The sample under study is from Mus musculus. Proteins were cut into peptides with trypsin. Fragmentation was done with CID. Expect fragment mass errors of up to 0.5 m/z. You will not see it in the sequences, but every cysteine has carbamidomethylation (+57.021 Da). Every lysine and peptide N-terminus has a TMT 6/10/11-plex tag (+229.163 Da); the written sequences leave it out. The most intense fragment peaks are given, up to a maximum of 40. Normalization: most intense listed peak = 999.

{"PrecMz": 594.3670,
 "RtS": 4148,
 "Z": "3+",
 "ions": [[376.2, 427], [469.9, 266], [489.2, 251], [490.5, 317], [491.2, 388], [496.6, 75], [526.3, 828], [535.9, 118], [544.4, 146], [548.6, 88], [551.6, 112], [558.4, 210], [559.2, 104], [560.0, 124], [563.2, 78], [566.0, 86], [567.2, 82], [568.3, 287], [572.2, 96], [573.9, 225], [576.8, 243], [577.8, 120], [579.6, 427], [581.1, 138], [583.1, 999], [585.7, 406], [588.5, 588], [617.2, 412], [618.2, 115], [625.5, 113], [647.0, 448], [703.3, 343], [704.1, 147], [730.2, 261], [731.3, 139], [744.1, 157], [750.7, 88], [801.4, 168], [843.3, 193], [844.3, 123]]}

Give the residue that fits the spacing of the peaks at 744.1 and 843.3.
Taking the difference yields 99.2, in agreement with valine (V), residue mass 99.1.

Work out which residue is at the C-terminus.
It is lysine (K).

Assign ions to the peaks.
y1 +K 376.2, y2 +I 489.2, y3 +Q 617.2, y4 +I 730.2, y5 +A 801.4, y6^2 +H 469.9, b5 744.1, b6 +V 843.3, b7^2 +H 491.2, b8^2 +A 526.3, b9^2 +I 583.1, b10^2 +Q 647.0, b11^2 +I 703.3, b9-H2O^2 573.9, prec-H2O^3 588.5, y3 13C 618.2, y4 13C 731.3, b6 13C 844.3

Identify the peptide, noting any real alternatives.
VLGNMVHAIQIK [very strong, 99%]

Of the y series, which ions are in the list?
y1, y2, y3, y4, y5 and y6.

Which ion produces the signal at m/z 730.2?
m/z: 730.2 | Ion: y4 | Description: the last 4 residues (IQIK), charge 1+